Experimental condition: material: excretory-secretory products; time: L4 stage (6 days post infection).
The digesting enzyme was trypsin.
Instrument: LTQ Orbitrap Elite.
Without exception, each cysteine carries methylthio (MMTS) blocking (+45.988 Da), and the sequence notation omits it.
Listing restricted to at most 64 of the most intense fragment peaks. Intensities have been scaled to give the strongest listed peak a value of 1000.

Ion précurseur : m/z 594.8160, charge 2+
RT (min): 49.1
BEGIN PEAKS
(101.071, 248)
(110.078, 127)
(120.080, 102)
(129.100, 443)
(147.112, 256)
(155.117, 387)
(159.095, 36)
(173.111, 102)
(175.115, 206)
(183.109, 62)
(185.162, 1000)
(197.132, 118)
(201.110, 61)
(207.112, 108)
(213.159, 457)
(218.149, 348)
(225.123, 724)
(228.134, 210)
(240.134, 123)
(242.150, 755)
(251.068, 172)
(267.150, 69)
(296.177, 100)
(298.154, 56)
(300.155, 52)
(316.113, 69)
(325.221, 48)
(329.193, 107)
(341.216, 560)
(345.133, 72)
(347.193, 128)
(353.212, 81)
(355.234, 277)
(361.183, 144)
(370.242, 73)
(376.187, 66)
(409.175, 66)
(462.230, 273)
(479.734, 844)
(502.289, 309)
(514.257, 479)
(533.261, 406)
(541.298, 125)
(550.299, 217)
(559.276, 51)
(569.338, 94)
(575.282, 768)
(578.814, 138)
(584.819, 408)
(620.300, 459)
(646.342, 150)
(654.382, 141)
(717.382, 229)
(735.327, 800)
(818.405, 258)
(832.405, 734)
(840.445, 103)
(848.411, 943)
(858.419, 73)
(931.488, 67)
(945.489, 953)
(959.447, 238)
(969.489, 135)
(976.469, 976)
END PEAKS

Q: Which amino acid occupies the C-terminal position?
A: It is arginine (R).

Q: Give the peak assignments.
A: 361.18 [y3 +GER], 462.23 [y4 +T], 620.30 [y6 +SA], 735.33 [y7 +D], 848.41 [y8 +L], 976.47 [y9 +Q], 213.16 [b2 +IV], 341.22 [b3 +Q], 959.45 [y9-NH3], 479.73 [y9-H2O++], 185.16 [a2], 101.07 [imm. Q]

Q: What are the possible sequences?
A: IVQLDSATGER [confident]

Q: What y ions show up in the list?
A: y3, y4, y6, y7, y8 and y9.